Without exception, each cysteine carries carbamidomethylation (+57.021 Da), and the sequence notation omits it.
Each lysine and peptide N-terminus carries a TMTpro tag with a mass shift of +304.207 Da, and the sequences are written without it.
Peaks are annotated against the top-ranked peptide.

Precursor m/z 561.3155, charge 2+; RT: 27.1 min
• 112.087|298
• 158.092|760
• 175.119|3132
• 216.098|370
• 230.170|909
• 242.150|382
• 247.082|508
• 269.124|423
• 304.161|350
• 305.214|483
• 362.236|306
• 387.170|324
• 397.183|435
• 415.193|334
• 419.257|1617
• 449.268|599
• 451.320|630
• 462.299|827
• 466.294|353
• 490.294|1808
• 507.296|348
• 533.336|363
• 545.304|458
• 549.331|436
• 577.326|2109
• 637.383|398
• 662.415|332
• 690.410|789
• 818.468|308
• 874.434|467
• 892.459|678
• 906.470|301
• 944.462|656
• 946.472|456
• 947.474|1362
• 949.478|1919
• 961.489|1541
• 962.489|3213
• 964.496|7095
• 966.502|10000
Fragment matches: 112.087: immonium R-NH3 | 158.092: y1-NH3 | 175.119: y1 | 304.161: y2 | 305.214: cleaved tag | 362.236: b1 | 415.193: y3-NH3 | 449.268: b2 | 545.304: y4 | 549.331: a3 | 577.326: b3 | 662.415: a4 | 690.410: b4 | 818.468: b5
Ranking:
1) GSQLQER, very high, 99%
Elemental formula: C40[13C]7H81N13[15N]2O16
Monoisotopic mass: 1120.6161 Da
Error: +0.3 ppm
Explained intensity: 22%
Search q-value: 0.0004
Organism: Mus musculus
Residues whose order the peaks leave open: none

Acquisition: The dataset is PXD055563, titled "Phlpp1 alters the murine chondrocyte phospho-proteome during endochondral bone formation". The sample was prepared from Mus musculus. Experimental condition: material: chondrocytes; extract: total protein (unenriched); fraction: 04. Enzyme used for proteolysis: trypsin. Note that the instrument was Orbitrap Fusion Lumos.